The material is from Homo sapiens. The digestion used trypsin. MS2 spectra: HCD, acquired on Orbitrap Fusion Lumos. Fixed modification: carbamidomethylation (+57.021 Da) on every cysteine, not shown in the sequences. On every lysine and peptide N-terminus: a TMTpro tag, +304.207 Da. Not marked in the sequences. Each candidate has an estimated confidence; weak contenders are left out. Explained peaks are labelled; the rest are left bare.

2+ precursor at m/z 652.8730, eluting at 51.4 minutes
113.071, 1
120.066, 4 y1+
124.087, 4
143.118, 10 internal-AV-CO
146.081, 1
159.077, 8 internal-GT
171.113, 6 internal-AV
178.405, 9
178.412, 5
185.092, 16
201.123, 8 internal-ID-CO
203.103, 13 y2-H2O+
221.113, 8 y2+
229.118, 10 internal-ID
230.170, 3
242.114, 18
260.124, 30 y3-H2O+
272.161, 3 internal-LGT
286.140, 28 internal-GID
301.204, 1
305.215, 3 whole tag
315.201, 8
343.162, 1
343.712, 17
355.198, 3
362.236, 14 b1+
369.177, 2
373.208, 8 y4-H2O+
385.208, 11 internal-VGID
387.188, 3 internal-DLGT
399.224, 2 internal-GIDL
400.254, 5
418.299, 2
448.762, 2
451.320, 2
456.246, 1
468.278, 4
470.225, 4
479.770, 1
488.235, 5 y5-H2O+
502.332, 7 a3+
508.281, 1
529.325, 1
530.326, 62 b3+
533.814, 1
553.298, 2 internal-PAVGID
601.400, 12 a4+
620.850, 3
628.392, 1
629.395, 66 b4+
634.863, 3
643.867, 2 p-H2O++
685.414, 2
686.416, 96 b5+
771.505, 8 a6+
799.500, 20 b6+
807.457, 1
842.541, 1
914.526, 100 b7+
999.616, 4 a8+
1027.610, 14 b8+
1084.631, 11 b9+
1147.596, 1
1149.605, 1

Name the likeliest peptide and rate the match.
  GPAVGIDLGTT | 99%

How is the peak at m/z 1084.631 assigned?
At m/z 1084.631: b9+, corresponding to the first 9 residues (GPAVGIDLG), charge 1+.

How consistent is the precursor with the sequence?
The calculated value is m/z 652.8727, and the resulting error is +0.5 ppm.

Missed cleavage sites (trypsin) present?
No missed sites.